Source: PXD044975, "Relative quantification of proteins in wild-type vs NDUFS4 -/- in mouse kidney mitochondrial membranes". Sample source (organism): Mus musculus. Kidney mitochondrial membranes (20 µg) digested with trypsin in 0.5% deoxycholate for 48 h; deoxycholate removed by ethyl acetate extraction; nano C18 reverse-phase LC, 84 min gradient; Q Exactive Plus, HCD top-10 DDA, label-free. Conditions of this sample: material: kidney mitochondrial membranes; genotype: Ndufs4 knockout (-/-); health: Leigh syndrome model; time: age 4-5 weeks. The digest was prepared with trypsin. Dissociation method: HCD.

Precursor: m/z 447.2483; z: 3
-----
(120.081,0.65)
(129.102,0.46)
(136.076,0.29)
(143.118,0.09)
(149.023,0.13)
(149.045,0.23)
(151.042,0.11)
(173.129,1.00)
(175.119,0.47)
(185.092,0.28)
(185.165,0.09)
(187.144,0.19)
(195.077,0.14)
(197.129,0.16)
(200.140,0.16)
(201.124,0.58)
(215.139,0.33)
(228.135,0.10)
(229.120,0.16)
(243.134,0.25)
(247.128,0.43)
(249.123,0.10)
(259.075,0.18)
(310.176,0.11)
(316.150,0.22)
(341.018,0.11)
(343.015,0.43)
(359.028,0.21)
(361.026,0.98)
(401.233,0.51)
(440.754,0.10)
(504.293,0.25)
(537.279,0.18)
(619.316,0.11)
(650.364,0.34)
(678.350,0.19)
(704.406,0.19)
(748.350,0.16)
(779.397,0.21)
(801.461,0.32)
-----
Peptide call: DPNLVPSISNKR
ID confidence: 70%
Labelled peaks: 175.119 -> y1 | 185.092 -> a2 | 195.077 -> b2-H2O | 401.233 -> y7²⁺ | 504.293 -> y4 | 619.316 -> b6-NH3 | 704.406 -> y6 | 801.461 -> y7